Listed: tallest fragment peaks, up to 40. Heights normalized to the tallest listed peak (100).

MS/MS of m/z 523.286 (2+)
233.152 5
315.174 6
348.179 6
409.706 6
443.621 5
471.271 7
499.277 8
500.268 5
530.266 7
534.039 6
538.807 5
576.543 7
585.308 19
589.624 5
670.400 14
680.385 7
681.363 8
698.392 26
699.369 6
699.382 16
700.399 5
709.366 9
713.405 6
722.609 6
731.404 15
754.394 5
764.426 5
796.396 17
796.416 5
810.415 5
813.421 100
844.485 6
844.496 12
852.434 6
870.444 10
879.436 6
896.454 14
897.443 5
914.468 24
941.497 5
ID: NSIRNLDTI, 99%
Modified residues: none | Formula: C43H76N14O16 | Calculated monoisotopic mass: 1044.5564 Da | Intensity explained: 63% | Cleavages seen: 7 of 8
Fragment assignments:
233.152 5 y2
315.174 6 ?
348.179 6 y3
409.706 6 ?
443.621 5 ?
471.271 7 b4
499.277 8 ?
500.268 5 ?
530.266 7 ?
534.039 6 ?
538.807 5 ?
576.543 7 ?
585.308 19 b5
589.624 5 ?
670.400 14 a6
680.385 7 b6-H2O
681.363 8 b6-NH3
698.392 26 b6
699.369 6 ?
699.382 16 ?
700.399 5 ?
709.366 9 ?
713.405 6 y6-H2O
722.609 6 ?
731.404 15 y6
754.394 5 ?
764.426 5 ?
796.396 17 b7-NH3
796.416 5 ?
810.415 5 ?
813.421 100 b7
844.485 6 y7
844.496 12 ?
852.434 6 ?
870.444 10 ?
879.436 6 ?
896.454 14 b8-H2O
897.443 5 b8-NH3
914.468 24 b8
941.497 5 ?

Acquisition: Taxonomy: Mus musculus. Conditions of this sample: material: liver; extract: endogenous peptide extract. Prep note: protease digestion skipped. Mass spectrometer: timsTOF HT.